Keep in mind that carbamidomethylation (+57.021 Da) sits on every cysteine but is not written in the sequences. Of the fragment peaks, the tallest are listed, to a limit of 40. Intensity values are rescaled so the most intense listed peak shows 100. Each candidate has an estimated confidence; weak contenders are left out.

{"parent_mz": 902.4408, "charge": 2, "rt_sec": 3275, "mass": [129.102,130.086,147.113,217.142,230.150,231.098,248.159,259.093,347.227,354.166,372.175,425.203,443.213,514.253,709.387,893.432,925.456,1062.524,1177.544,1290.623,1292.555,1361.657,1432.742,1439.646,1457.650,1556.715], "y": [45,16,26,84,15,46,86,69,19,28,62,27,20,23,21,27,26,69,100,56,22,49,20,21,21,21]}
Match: EELAAIDHSEAGSFVTK (confidence 99%)
Calculated monoisotopic mass: 1802.8687 Da | Error: -0.9 ppm | Backbone bonds with an ion: 11 of 16 | From protein: Dihydroorotate dehydrogenase (pyrD, Q8DVA1) | Location: 29-45 | Protein's organism: Streptococcus mutans | Precursor neutral mass: 1802.867 Da
Fragment ions: y1-H2O 129.102, y1-NH3 130.086, y1 147.113, y2-H2O 230.150, a2 231.098, y2 248.159, b2 259.093, y3 347.227, b3-H2O 354.166, b3 372.175, b4-H2O 425.203, b4 443.213, b5 514.253, y7 709.387, precursor-H2O++ 893.432, y9 925.456, y10 1062.524, y11 1177.544, y12 1290.623, b13-H2O 1292.555, y13 1361.657, b14-H2O 1439.646, b14 1457.650, b15 1556.715

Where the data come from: Sample species: Streptococcus mutans serotype C. Recorded for this sample: material: cytoplasmic membrane; medium: Terleckyj defined medium; genotype: srtA deletion. Digested with trypsin. Mass spectrometer: Q Exactive HF.